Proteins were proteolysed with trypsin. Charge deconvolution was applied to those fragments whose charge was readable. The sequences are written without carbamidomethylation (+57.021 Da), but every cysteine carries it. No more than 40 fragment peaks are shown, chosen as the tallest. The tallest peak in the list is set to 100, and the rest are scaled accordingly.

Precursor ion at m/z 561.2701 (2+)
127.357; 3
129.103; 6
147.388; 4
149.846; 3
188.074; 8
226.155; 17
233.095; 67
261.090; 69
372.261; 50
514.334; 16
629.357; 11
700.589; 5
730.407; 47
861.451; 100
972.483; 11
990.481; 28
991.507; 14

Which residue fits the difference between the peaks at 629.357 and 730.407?
The gap amounts to 101.050; the matching residue is threonine (T) at residue mass 101.048.

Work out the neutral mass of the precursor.
In daltons, 1120.526, from (m/z − 1.00728) × 2.

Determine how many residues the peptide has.
The peptide is 10 residues long.

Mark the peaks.
372.261 is y3+ +PKK | 514.334 is y5+ +AA | 629.357 is y6+ +D | 730.407 is y7+ +T | 861.451 is y8+ +M | 990.481 is y9+ +E | 261.090 is b2+ +ME | 129.103 is y1-H2O+ | 972.483 is y9-H2O+ | 233.095 is a2+ | 226.155 is int. PK

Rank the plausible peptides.
MEMTDAAPKK
Estimated confidence: 0.99

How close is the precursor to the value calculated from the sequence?
m/z (calc) = 561.2701; error = 0.0 ppm.

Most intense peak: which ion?
m/z 861.451 is assigned as y8+, that is, the last 8 residues (MTDAAPKK), charge 1+.

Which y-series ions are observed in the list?
y3, y5, y6, y7, y8 and y9.

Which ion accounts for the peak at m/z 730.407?
m/z 730.407 = y7+; the last 7 residues (TDAAPKK), charge 1+.